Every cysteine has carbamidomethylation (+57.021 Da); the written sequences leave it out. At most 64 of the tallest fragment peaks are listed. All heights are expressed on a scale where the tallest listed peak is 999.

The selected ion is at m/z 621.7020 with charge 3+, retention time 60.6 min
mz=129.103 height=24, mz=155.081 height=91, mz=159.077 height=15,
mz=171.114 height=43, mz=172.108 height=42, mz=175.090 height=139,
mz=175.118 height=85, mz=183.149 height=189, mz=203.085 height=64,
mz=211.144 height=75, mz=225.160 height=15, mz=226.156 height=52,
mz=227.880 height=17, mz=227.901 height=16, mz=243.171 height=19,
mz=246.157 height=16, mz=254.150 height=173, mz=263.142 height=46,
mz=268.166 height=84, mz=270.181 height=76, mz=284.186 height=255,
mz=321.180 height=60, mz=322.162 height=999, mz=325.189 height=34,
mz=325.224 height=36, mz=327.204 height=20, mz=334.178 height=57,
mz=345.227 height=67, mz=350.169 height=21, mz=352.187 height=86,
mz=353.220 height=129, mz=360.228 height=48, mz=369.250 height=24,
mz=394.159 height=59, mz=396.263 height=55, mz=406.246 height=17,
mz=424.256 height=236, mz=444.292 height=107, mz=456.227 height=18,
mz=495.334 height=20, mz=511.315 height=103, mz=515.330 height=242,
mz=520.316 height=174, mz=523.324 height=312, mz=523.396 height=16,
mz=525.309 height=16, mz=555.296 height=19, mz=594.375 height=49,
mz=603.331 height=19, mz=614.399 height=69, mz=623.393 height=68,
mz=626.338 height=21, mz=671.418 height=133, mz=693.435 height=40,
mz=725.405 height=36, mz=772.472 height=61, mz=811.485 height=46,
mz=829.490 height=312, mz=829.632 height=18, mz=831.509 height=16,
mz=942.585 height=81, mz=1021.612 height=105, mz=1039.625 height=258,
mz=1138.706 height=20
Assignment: AMPGVVAVVPLGTGVAVVAR (0.99)
Bonds covered: 16 of 19 | Source protein: Isoquinoline 1-oxidoreductase, beta subunit (iorB, Q1DBH1) | Residues: 253-272 | Organism: Myxococcus xanthus | Neutral mass: 1862.084 Da | Order not fixed by the main ion series: A1-M2, P3-V5
What each peak is:
ion	m/z
y9	829.490
int PGVVAV	523.324
y11	1039.625
y5	515.330
int PGVVA	424.256
y11^2+	520.316
int PGV	254.150
a2	175.090
y7	671.418
int PGVV	353.220
y4	444.292
y11-H2O	1021.612
y11-H2O^2+	511.315
y1	175.118
int PLG	268.166
y10	942.585
int VVA	270.181
y6	614.399
y3	345.227
b2	203.085
y8	772.472
y9-H2O	811.485
b8	725.405
int VVAV	369.250
b7	626.338
int GVVA	327.204
y12	1138.706
b6	555.296
b5	456.227
y9-H2O^2+	406.246
y2	246.157

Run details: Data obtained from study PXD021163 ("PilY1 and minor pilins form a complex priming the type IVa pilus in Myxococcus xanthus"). This one is from Myxococcus xanthus DK 1622. Cells lysed in 2% SLS at 95 °C, reduced (TCEP), alkylated (iodoacetamide), acetone precipitated, trypsin digested, C18 desalted; nanoLC C18 120 min gradient on Q Exactive Plus, data-dependent MS/MS, label-free quantification (iBAQ). Recorded for this sample: strain: DK1622 derivative. Peptides were generated by digestion with trypsin.